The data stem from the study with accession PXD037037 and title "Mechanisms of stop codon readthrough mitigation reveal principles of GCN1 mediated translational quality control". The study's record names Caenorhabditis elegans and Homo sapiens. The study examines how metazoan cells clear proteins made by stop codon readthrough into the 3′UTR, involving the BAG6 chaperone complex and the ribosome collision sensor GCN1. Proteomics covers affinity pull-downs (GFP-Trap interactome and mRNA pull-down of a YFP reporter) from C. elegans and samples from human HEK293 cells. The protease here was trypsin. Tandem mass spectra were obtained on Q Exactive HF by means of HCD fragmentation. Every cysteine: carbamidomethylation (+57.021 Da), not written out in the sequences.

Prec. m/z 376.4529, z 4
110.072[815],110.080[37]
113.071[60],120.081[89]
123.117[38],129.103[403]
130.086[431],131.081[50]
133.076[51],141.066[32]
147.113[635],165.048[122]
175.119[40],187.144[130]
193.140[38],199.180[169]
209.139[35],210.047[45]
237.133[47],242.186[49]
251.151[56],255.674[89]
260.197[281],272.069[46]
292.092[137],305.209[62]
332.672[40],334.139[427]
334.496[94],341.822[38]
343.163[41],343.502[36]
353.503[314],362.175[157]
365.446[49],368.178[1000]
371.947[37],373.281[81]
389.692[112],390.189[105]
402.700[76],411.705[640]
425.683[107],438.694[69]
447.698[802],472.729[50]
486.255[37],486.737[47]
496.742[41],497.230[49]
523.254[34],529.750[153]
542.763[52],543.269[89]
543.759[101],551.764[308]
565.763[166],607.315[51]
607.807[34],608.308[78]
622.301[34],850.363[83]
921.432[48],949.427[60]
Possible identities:
1) GTIEILNDVHLIK, carrying a calcium ion in place of two protons (+37.947 Da) at an undetermined site: 40%
2) something else: 60%
Neutral mass: 1501.782 Da
Explained peaks:
110.072  H immonium
129.103  y1-H2O+
130.086  y1-NH3+
131.081  a2+
141.066  b2-H2O+
147.113  y1+
187.144  y3++
242.186  y2-H2O+
255.674  y4++
260.197  y2+
305.209  y5++
371.947  p-H2O++++
373.281  y3+
486.255  y8-H2O++
565.763  b10++
607.315  y10-H2O++
607.807  y10-NH3++
622.301  b11++